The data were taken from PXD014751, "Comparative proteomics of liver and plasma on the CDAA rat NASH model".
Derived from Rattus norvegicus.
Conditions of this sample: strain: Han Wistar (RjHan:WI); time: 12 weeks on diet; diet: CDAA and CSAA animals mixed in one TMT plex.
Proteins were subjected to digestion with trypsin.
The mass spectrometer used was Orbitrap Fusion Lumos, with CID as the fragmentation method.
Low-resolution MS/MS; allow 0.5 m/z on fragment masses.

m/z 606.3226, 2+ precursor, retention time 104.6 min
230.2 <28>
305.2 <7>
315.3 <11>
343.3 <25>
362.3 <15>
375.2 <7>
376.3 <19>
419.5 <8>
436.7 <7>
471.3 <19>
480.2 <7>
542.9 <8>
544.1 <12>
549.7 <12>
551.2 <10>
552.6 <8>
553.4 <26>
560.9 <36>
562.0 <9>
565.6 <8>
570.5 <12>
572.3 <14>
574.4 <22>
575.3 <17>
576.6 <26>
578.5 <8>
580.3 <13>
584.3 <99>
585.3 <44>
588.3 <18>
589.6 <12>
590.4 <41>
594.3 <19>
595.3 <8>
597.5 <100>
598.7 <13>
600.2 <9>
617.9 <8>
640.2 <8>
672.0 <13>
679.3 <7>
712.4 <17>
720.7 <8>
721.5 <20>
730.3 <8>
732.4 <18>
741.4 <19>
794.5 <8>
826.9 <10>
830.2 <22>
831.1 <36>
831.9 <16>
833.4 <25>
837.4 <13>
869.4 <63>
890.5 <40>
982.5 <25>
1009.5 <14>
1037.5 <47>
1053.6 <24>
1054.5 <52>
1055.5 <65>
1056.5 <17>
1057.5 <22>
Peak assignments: 305.2 is y2-NH3; 315.3 is a1; 343.3 is b1; 471.3 is b2; 480.2 is y4; 572.3 is b3; 597.5 is parent-H2O++; 640.2 is y5; 732.4 is b4; 741.4 is y6; 833.4 is b5; 869.4 is y7; 890.5 is b6; 1009.5 is a7; 1037.5 is b7
Leading candidate: (+229.16)-LQTC(+57.02)TGFR
Reliability: near certain
Modifications: a TMT 6/10/11-plex tag on the N-terminus and carbamidomethylation on C4; Monoisotopic mass: 1210.6331 Da; Protein: Phenylalanine-4-hydroxylase (Pah, P04176); Residues: 234-241; Organism: Rattus norvegicus; Precursor neutral mass: 1210.631 Da; Termini: one end was not made by the enzyme; Order not fixed by the main ion series: none